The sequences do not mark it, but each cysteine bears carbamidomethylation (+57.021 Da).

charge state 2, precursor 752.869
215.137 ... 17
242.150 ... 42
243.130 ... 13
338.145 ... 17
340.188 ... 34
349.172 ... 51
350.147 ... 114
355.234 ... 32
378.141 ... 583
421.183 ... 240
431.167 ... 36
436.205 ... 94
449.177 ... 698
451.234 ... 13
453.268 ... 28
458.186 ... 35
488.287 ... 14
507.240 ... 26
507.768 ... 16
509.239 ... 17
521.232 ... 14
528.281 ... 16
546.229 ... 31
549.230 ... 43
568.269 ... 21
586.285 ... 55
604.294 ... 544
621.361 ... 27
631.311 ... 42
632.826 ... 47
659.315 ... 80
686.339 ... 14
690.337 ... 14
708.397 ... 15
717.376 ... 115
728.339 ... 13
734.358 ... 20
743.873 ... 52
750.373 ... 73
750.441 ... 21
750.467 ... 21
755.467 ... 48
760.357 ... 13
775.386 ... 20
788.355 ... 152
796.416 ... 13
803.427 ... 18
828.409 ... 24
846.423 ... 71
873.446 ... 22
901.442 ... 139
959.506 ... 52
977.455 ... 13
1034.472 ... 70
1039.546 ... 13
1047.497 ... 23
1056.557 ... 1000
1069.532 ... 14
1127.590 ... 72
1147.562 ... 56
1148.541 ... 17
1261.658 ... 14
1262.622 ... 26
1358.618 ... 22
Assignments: 338.145 = int(EHA); 340.188 = int(PIE); 349.172 = y3; 350.147 = a3; 378.141 = b3; 421.183 = a4; 431.167 = b4-H2O; 436.205 = y4; 449.177 = b4; 453.268 = int(PIEI); 458.186 = int(PASSD); 507.240 = y5; 546.229 = b5; 586.285 = y6-H2O; 604.294 = y6; 621.361 = int(PIEIPA); 632.826 = y12^2+; 659.315 = b6; 717.376 = y7; 760.357 = a7; 788.355 = b7; 828.409 = y8-H2O; 846.423 = y8; 873.446 = a8; 901.442 = b8; 959.506 = y9; 1056.557 = y10; 1069.532 = b10; 1127.590 = y11; 1358.618 = b13
Match: [-17.0265]-QEHAPIEIPASSDK, firm, 99%
Bonds covered: 11 of 13
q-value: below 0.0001
Stretches of unproven order: Q1-E2, S12-D13

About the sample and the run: Organism: Arabidopsis thaliana. Sample conditions: extract: IgG bead affinity purification, in-gel tryptic digest. enzyme=trypsin. Instrument used: maXis.